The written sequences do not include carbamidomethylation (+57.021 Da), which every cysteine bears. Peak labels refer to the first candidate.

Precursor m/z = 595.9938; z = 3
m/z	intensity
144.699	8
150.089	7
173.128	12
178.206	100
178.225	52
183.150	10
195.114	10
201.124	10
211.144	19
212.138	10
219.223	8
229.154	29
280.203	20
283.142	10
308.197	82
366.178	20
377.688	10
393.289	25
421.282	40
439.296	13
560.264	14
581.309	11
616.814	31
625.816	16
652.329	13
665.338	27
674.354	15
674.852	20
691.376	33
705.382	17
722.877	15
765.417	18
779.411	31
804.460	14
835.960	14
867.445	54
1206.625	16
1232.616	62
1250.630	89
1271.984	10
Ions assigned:
- 195.114: internal PP
- 211.144: y2-H2O
- 229.154: y2
- 283.142: internal PQG
- 308.197: internal PPL
- 366.178: b3
- 377.688: b7²⁺
- 421.282: y4-H2O
- 439.296: y4
- 560.264: b5
- 616.814: b12-H2O²⁺
- 625.816: b12²⁺
- 665.338: b13-H2O²⁺
- 674.354: b13²⁺
- 674.852: b13²⁺ 13C
- 722.877: b14²⁺
- 779.411: b15²⁺
- 804.460: y8-H2O
- 835.960: b16²⁺
- 867.445: b8
- 1232.616: b12-H2O
- 1250.630: b12
Best hit: DHLHGPPLPQGTPPLLP
Chance of being right: 99%
Lower-ranked matches: -
Molecular formula: C83H128N22O22 | Precursor error: +1.2 ppm | Bonds covered: 9 of 16 | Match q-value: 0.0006 | Neutral mass: 1784.960 Da

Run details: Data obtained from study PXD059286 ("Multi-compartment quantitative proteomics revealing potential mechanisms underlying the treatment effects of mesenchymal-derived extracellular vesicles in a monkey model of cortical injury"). The sample analysed here came from Macaca mulatta. Sample details: material: depleted plasma; health: cortical injury of primary motor cortex; time: 14 days after injury (before second infusion). Peptides were produced with trypsin as the protease. Fragmentation was carried out by HCD, with Orbitrap Fusion Lumos as the instrument.